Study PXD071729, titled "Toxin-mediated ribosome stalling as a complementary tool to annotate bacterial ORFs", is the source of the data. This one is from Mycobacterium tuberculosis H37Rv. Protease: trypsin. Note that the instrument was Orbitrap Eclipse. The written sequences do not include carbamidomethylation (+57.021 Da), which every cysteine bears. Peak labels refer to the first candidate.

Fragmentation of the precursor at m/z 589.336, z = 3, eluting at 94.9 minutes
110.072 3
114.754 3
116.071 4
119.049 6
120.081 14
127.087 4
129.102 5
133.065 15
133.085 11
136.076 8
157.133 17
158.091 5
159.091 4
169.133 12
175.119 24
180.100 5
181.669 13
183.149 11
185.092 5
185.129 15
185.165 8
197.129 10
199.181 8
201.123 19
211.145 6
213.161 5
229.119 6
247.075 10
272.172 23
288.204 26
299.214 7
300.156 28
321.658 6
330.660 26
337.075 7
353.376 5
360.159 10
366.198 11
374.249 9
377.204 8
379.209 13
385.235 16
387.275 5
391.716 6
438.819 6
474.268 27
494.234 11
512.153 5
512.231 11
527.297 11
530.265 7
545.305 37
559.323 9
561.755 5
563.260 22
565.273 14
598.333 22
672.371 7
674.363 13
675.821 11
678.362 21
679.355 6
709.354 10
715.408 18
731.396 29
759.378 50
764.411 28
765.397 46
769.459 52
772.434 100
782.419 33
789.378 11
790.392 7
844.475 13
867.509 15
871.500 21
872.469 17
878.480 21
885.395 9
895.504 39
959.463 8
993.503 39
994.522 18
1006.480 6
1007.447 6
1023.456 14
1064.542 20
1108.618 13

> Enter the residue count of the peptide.
A total of 18 residues.

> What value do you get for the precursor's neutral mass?
1764.986 Da, where the mass equals 3 times (m/z − 1.00728).

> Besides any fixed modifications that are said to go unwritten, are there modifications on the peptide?
No reportable modification.

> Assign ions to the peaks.
158.091  y1-NH3
175.119  y1
288.204  y2
300.156  internal GEI
391.716  b8^2
474.268  y4
527.297  b5
545.305  y5
598.333  b6
678.362  b7-NH3
715.408  y7
731.396  b16-NH3^2
764.411  b8-H2O
765.397  b8-NH3
772.434  y8
782.419  b8
867.509  a9
871.500  y9
878.480  b9-NH3
895.504  b9
1108.618  b12

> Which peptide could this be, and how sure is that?
GRDVVAPSLVGGLAGEIR
Confidence: 99%

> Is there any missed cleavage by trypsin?
Count: 1. Location: after R2.